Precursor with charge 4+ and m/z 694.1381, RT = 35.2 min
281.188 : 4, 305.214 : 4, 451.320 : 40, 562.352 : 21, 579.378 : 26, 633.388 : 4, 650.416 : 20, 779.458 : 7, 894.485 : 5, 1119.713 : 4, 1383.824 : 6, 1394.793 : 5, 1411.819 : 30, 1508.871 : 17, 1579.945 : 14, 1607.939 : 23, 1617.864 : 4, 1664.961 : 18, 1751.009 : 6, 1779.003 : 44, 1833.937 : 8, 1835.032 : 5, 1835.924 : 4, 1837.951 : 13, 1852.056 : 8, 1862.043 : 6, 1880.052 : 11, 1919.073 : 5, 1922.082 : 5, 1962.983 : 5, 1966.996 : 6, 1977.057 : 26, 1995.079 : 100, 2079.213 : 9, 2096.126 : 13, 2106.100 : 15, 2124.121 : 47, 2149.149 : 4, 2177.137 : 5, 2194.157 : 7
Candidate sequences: {"(+304.21)-RK(+304.21)PEYEPVGNTDEAQK(+304.21)": "99%"}
Modifications: a TMTpro tag on the N-terminus, a TMTpro tag on K2 and a TMTpro tag on K16
Precursor error: +0.2 ppm
Backbone bonds with an ion: 11 of 15
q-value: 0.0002
Neutral mass: 2772.523 Da
Stretches of unproven order: R1-E4, Y5-E6
Labelled peaks:
281.188 : 4 unknown, 305.214 : 4 whole tag, 451.320 : 40 y1, 562.352 : 21 y2-NH3, 579.378 : 26 y2, 633.388 : 4 y3-NH3, 650.416 : 20 y3, 779.458 : 7 y4, 894.485 : 5 y5, 1119.713 : 4 b4, 1383.824 : 6 a6, 1394.793 : 5 b6-NH3, 1411.819 : 30 b6, 1508.871 : 17 b7, 1579.945 : 14 a8, 1607.939 : 23 b8, 1617.864 : 4 unknown, 1664.961 : 18 b9, 1751.009 : 6 a10, 1779.003 : 44 b10, 1833.937 : 8 unknown, 1835.032 : 5 unknown, 1835.924 : 4 unknown, 1837.951 : 13 unknown, 1852.056 : 8 a11, 1862.043 : 6 b11-H2O, 1880.052 : 11 b11, 1919.073 : 5 unknown, 1922.082 : 5 unknown, 1962.983 : 5 unknown, 1966.996 : 6 unknown, 1977.057 : 26 b12-H2O, 1995.079 : 100 b12, 2079.213 : 9 unknown, 2096.126 : 13 a13, 2106.100 : 15 b13-H2O, 2124.121 : 47 b13, 2149.149 : 4 unknown, 2177.137 : 5 b14-H2O, 2194.157 : 7 unknown

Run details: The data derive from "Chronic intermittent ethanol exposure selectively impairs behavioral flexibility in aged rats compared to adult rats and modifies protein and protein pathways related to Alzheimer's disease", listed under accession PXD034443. Taxonomy: Rattus norvegicus. Digestion: trypsin. MS instrument: Q Exactive HF.